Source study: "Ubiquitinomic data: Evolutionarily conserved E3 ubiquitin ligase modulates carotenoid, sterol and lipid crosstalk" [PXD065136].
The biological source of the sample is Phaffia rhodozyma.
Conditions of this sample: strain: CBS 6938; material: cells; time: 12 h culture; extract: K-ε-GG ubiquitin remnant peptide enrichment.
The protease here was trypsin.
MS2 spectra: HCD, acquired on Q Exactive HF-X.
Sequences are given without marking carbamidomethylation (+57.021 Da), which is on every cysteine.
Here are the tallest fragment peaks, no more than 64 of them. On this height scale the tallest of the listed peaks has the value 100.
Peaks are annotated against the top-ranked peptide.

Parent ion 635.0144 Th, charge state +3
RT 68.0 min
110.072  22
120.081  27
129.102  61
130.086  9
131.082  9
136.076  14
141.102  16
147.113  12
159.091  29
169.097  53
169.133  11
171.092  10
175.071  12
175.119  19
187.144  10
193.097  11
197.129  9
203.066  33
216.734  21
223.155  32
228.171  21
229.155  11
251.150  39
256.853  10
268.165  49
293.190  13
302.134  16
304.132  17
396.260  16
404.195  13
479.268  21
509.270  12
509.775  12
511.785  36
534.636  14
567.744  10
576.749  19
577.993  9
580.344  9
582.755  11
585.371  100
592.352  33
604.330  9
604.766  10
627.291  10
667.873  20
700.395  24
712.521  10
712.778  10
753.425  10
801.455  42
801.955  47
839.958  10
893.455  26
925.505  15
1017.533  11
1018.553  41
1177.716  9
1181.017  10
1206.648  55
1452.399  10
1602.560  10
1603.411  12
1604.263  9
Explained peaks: y1+ at 175.119; y5+ at 585.371; y5++ at 293.190; y6+ at 700.395; y8+ at 925.505; y9++ at 511.785; y11+ at 1206.648; y12++ at 667.873; y15++ at 801.455; y15+++ at 534.636; b2+ at 203.066; b3+ at 302.134; a2+ at 175.071; int VPA at 268.165; int PAVK at 396.260; int PAVKPS at 580.344; y15++ M+1 at 801.955
Shortlist:
- SDVPAVKPSPPQDPLSLR (0.99)
Molecular formula: C84H139N23O27
Theoretical neutral mass: 1902.0211 Da
Precursor mass error: +0.2 ppm
Matched intensity: 39%
Backbone bonds with an ion: 9 of 17
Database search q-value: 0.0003
Protein's organism: Phaffia rhodozyma
Measured neutral mass: 1902.021 Da